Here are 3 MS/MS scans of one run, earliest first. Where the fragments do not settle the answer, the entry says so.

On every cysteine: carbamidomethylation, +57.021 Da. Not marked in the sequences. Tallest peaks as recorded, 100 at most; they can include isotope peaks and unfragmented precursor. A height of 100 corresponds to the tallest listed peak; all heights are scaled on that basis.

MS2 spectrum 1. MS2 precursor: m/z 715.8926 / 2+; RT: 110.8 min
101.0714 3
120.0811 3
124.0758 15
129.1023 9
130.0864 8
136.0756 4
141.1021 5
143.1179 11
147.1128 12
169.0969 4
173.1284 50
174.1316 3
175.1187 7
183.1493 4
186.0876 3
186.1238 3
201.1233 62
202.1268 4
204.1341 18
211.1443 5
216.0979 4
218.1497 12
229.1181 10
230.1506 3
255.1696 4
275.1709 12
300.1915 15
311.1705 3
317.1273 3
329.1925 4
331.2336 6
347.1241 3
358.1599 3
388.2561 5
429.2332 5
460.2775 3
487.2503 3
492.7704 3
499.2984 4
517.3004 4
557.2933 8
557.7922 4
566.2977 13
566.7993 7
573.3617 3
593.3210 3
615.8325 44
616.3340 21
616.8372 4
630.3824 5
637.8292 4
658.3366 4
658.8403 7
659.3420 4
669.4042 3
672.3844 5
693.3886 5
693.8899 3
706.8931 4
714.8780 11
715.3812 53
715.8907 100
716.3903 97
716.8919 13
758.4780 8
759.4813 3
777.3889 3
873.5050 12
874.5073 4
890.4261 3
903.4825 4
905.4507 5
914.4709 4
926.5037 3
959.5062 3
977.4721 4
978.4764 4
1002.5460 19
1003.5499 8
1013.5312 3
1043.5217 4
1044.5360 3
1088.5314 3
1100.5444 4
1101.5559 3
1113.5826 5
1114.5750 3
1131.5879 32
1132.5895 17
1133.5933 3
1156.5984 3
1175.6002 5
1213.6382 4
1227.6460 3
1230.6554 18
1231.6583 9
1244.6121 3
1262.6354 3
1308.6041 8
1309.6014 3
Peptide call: unknown

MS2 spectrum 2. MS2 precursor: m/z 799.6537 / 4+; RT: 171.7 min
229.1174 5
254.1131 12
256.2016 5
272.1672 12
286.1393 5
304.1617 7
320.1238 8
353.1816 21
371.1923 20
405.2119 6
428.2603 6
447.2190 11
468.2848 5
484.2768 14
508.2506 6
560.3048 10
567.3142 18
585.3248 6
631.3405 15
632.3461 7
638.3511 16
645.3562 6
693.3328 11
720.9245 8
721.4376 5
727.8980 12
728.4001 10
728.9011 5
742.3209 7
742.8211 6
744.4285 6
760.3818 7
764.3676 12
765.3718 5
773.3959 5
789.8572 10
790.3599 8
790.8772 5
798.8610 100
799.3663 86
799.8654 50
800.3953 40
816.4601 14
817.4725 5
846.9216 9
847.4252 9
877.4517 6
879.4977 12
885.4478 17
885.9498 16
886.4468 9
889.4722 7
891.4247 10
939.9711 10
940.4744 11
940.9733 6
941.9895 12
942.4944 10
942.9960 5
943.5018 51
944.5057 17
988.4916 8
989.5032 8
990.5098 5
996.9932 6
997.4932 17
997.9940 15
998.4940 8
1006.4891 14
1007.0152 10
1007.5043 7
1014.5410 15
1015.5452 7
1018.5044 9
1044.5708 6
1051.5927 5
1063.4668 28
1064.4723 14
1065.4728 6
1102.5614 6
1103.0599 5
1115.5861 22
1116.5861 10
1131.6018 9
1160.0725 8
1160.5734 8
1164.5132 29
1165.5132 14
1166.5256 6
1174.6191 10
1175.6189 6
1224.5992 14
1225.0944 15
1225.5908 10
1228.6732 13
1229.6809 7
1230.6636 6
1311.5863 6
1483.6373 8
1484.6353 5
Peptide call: VVGIDLGTTNSCVSVM(+15.99)EGGKPTVIANAEGFR selected as M+1
Certainty: 0.85
Mods: oxidation on M16
Matched peaks: b5 = 484.2768, y4 = 508.2506, y6 = 693.3328, y7 = 764.3676, y7 iso1 = 765.3718, y15++ = 773.3959, y16++ = 846.9216, y16++ iso1 = 847.4252, y8 = 877.4517, y18++ = 939.9711, y18++ iso1 = 940.4744, y18++ iso2 = 940.9733, y19++ = 989.5032, y11 = 1174.6191, y11 iso1 = 1175.6189

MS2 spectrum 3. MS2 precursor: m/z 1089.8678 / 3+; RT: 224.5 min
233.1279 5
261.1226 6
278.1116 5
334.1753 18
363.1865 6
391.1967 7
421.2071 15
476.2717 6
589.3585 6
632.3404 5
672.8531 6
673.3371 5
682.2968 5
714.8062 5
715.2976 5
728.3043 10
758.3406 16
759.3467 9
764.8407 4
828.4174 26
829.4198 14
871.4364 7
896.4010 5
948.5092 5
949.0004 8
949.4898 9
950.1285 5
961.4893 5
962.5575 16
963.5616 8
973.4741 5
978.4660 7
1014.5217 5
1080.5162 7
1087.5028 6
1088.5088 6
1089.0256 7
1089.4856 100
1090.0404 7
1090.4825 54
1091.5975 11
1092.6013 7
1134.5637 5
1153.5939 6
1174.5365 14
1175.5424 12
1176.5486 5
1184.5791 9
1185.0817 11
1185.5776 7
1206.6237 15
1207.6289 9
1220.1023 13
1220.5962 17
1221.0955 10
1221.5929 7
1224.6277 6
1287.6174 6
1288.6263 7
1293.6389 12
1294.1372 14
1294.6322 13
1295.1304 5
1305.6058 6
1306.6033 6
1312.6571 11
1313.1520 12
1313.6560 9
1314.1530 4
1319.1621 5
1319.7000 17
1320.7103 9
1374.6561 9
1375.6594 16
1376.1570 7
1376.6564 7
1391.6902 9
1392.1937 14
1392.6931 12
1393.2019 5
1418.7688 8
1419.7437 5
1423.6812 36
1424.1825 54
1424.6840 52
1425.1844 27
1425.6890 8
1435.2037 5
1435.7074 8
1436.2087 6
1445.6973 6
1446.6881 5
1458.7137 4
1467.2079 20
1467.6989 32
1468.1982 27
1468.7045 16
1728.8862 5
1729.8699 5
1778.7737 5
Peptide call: GYISPYFATDTERM(+15.99)EAVLDEPYILLTDK selected as M+1
Certainty: 0.99
Mods: oxidation on M14
Matched peaks: b3 = 334.1753, y3 = 363.1865, b4 = 421.2071, y4 = 476.2717, y5 = 589.3585, y16++ = 961.4893, y8 = 962.5575, y8 iso1 = 963.5616, y9 = 1091.5975, y9 iso1 = 1092.6013, y20++ = 1184.5791, y20++ iso1 = 1185.0817, y20++ iso2 = 1185.5776, y10 = 1206.6237, y10 iso1 = 1207.6289, y21++ = 1220.1023, y21++ iso1 = 1220.5962, y21++ iso2 = 1221.0955, y21++ iso3 = 1221.5929, y22++ = 1293.6389, y22++ iso1 = 1294.1372, y22++ iso2 = 1294.6322, y22++ iso3 = 1295.1304, y11 = 1319.7000, y11 iso1 = 1320.7103, y24-CH4SO++ = 1391.6902, y24-CH4SO++ iso1 = 1392.1937, y24-CH4SO++ iso2 = 1392.6931, y24-CH4SO++ iso3 = 1393.2019, y12 = 1418.7688, y24++ = 1423.6812, y24++ iso1 = 1424.1825, y24++ iso2 = 1424.6840, y24++ iso3 = 1425.1844, y25-CH4SO++ = 1435.2037, y25-CH4SO++ iso1 = 1435.7074, y25-CH4SO++ iso2 = 1436.2087, y25-NH3++ = 1458.7137, y25++ = 1467.2079, y25++ iso1 = 1467.6989, y25++ iso2 = 1468.1982, y25++ iso3 = 1468.7045

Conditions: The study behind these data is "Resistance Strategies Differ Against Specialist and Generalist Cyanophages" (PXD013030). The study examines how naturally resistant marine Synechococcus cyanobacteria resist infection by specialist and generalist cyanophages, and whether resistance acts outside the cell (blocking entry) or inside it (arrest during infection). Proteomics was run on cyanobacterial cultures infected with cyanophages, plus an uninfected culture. Proteins were proteolysed with trypsin. MS instrument: Q Exactive | fragmentation: HCD.